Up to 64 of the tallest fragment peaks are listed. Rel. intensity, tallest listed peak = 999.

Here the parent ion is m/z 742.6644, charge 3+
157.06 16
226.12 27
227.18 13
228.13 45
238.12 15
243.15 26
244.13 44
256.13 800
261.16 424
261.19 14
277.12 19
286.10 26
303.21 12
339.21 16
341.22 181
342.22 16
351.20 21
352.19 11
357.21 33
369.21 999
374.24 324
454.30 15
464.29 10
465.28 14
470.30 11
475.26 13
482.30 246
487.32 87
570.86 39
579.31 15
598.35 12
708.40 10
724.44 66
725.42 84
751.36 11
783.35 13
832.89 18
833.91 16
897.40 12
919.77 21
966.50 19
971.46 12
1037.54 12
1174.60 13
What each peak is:
* 303.21 = y2 +RK
* 475.26 = y4 +GD
* 966.50 = y9
* 1037.54 = y10 +A
* 1174.60 = y11 +H
* 783.35 = y14^2 +M[Oxidation]ED
* 832.89 = y15^2 +V
* 897.40 = y16^2 +E
* 157.06 = b1 +[Formyl]-Q
* 286.10 = b2 +E
* 751.36 = y14-64^2
Hits:
  [Formyl]-QEFEVM[Oxidation]EDHAGTYGLGDRK - 40%
  something unlisted - 60%
Precursor neutral mass: 2224.971 Da

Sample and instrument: organism=Homo sapiens. Recorded for this sample: treatment: GSK3 beta kinase. Peptides were generated by digestion with trypsin. Spectra were recorded on Orbitrap Exploris 480 using HCD fragmentation.